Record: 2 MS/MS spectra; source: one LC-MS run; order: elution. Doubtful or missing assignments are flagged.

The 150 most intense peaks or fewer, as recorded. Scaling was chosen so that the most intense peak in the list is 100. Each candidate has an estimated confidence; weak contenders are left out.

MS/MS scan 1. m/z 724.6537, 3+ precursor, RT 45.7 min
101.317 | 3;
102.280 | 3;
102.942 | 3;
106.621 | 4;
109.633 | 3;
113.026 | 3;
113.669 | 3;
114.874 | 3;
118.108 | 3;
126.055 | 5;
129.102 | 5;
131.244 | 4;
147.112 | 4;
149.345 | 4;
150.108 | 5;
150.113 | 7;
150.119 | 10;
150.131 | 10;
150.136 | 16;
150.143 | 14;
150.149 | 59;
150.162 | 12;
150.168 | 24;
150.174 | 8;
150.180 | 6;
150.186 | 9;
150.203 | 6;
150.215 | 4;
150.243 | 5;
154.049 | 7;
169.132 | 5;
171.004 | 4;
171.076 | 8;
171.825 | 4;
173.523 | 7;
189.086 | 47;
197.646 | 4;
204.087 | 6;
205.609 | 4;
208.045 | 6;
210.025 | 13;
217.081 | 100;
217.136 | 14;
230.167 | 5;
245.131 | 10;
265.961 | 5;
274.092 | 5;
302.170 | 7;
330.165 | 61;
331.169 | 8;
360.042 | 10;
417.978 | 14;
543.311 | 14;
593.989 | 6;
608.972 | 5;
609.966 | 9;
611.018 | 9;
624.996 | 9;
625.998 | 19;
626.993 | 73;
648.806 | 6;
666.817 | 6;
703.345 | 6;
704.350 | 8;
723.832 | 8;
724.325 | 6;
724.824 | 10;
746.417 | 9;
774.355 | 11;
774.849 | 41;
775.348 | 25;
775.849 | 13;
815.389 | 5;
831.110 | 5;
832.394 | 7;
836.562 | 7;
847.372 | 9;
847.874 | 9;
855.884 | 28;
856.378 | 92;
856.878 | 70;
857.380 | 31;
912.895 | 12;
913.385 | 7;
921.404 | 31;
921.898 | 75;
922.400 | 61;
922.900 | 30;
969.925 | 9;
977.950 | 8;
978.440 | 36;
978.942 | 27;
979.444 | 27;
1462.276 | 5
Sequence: SEIMYTDEKQDQ[Deamidated]C[Carbamidomethyl]GPLEK (good, 90%); alternatively SEIMYTDEKQ[Deamidated]DQC[Carbamidomethyl]GPLEK (speculative, 5%)
The doubt is over which residue is modified.
Precursor mass error: -0.3 ppm
Source protein: Lipocalin/cytosolic fatty-acid binding domain-containing protein (LOC100050100, A0A9L0RPN5)
Protein positions: 171-188
Fragment annotation under the best match: y1 = 147.11 | y5 = 543.31 | y6 = 703.35 | y7 = 832.39 | y11 2+ = 666.82 | y13 2+ = 774.85 | y14 2+ = 856.38 | y15 2+ = 921.90 | y16 2+ = 978.44 | b2 = 217.08 | b3 = 330.17 | y1-H2O = 129.10 | y14-H2O 2+ = 847.37 | y15-H2O 2+ = 912.90 | y15-NH3 2+ = 913.39 | y16-NH3 2+ = 969.93 | a2 = 189.09 | a3 = 302.17 | int IM-CO = 217.14 | int IM = 245.13 | b3 M+1 = 331.17 | y13 2+ M+1 = 775.35 | y13 2+ M+2 = 775.85 | y14-H2O 2+ M+1 = 847.87 | y14 2+ M+1 = 856.88 | y14 2+ M+2 = 857.38 | y15 2+ M+1 = 922.40 | y15 2+ M+2 = 922.90 | y16 2+ M+1 = 978.94 | y16 2+ M+2 = 979.44

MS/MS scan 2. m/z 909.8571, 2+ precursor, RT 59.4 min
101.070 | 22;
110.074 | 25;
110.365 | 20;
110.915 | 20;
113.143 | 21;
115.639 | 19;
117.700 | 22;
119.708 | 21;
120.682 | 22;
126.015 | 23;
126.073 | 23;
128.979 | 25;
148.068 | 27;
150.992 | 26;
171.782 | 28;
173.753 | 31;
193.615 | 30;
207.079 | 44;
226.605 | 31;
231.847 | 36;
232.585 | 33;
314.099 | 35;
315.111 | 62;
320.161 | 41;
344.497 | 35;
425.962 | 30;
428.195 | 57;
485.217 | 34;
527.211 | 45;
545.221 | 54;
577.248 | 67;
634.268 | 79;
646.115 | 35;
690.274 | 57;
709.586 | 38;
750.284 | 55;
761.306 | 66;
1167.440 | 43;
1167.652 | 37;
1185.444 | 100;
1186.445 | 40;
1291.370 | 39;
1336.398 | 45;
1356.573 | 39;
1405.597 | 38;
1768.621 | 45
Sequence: EDSC[Carbamidomethyl]QLDHAEGPC[Carbamidomethyl]LGM (fair, 75%)
Fragment annotation: y2 = 207.08 | y3 = 320.16 | y5 = 577.25 | y6 = 634.27 | b10 = 1185.44 | b13 2+ = 750.28 | b3-H2O = 314.10 | b10-H2O = 1167.44 | int GPC[Carbamidomethyl] = 315.11 | int GPC[Carbamidomethyl]L = 428.20 | immonium Q = 101.07 | immonium H = 110.07 | b10 M+1 = 1186.45

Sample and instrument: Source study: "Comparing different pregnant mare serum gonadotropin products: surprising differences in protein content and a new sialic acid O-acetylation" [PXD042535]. The sample under study is from Equus caballus. Digestion of the proteins employed trypsin. The data come from Q Exactive.